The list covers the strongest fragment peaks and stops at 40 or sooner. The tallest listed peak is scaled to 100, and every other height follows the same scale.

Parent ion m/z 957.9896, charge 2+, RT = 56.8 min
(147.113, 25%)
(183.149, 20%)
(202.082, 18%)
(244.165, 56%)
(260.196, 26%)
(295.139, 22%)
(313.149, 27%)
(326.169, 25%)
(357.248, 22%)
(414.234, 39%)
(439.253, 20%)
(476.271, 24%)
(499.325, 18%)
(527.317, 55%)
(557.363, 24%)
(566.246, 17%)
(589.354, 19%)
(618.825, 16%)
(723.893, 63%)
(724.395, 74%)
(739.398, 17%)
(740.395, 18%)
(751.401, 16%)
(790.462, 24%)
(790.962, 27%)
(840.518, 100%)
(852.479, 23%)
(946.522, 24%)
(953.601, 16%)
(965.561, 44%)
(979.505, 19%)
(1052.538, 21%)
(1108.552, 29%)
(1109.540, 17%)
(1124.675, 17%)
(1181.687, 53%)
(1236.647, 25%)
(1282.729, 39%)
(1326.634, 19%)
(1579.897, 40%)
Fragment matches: 147.113 = y1, 260.196 = y2, 476.271 = y4, 589.354 = y5, 979.505 = y8, 1108.552 = y9, 1236.647 = y10, 618.825 = y10^2, 723.893 = y12^2, 566.246 = b5, 326.169 = a3, 724.395 = y12^2 isotope
Putative peptide: (-17.03)-QLEDPIKEFQDISELK
Match confidence: 99%
Monoisotopic mass: 1913.9622 Da
Error: +1.3 ppm
Share of listed intensity explained: 30%
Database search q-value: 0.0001
Source protein: Thioredoxin domain-containing protein (NEZAVI_LOCUS12972, A0A9P0MV39)
Residues: 140-155
Observed mass: 1913.965 Da
Residues the ladder does not order: Q1-D4, F9-D11, S13-E14

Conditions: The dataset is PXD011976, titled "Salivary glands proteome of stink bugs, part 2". Species sampled: Nezara viridula. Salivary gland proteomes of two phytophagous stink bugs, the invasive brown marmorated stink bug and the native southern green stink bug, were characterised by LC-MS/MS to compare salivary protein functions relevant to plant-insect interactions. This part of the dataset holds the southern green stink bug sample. Sample conditions: material: salivary glands; sex and stage: mature female; extract: soluble protein extract, trypsin digest. Proteolysis: trypsin. The instrument in this experiment was Q Exactive Plus.